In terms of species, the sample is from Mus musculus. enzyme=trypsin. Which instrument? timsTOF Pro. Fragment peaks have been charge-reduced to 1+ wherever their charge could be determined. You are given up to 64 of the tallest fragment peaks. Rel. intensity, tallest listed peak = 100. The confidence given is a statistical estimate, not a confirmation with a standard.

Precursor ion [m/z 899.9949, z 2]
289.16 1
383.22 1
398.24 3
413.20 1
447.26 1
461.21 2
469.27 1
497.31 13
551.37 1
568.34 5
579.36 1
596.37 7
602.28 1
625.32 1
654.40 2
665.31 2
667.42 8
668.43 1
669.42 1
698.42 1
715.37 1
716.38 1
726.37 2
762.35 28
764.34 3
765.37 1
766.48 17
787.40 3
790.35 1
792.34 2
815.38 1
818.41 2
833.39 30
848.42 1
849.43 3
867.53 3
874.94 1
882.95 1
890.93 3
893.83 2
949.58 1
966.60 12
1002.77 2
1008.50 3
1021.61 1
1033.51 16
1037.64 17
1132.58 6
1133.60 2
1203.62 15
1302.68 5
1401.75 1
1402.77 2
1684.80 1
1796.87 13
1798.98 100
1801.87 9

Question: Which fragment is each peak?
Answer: 289.16 (y2 +NR) | 461.21 (y4 +GD) | 665.31 (y6 +GF) | 762.35 (y7 +P) | 833.39 (y8 +A) | 1033.51 (y9 +K(lac)) | 1132.58 (y10 +V) | 1203.62 (y11 +A) | 1302.68 (y12 +V) | 1401.75 (y13 +V) | 398.24 (b4) | 497.31 (b5 +V) | 596.37 (b6 +V) | 667.42 (b7 +A) | 766.48 (b8 +V) | 966.60 (b9 +K(lac)) | 1037.64 (b10 +A) | 815.38 (y8-H2O) | 579.36 (b6-NH3) | 949.58 (b9-NH3) | 1798.98 (precursor)

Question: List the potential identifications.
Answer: VGLQVVAVK(lac)APGFGDNR, probability 90%

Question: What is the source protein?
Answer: 60 kDa heat shock protein, mitochondrial (Hspd1, P63038), residues 293 to 309.

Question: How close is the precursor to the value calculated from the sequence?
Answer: Theoretical m/z 899.9941; mass error +0.8 ppm.